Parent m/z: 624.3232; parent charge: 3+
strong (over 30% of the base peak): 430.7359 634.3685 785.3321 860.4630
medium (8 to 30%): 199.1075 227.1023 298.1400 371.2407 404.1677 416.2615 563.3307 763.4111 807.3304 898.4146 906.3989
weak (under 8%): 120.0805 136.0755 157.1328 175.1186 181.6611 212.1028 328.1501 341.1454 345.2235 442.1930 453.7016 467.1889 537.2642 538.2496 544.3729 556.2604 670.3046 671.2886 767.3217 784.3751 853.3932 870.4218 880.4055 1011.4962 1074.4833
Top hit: NPETLDDLLPEAFAVAR
Match probability: 0.99
Mass error: +0.3 ppm | Protein: Protein translocase subunit SecA 1 (secA1, P9WGP5) | Location: 55-71 | Taxon: Mycobacterium tuberculosis
Interpreted peaks: y1 175.1186, y3 345.2235, y4 416.2615, y5 563.3307, y6 634.3685, y7 763.4111, y8 860.4630, y8^2+ 430.7359, b2 212.1028, b3 341.1454, b4 442.1930, b6 670.3046, b7 785.3321, b8 898.4146, b9 1011.4962, b5-H2O 537.2642, b5-NH3 538.2496, b7-H2O 767.3217, b8-H2O 880.4055, a8 870.4218, internal-PE-CO 199.1075, internal-PE 227.1023, internal-PEA 298.1400, internal-PET 328.1501, internal-PETLD 556.2604, internal-PETLDD 671.2886, imm. F 120.0805

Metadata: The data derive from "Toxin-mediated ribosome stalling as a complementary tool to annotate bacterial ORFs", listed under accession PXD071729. Material from Mycobacterium tuberculosis H37Rv was analysed. The protein sample was treated with trypsin for digestion. The spectra were recorded on Orbitrap Eclipse.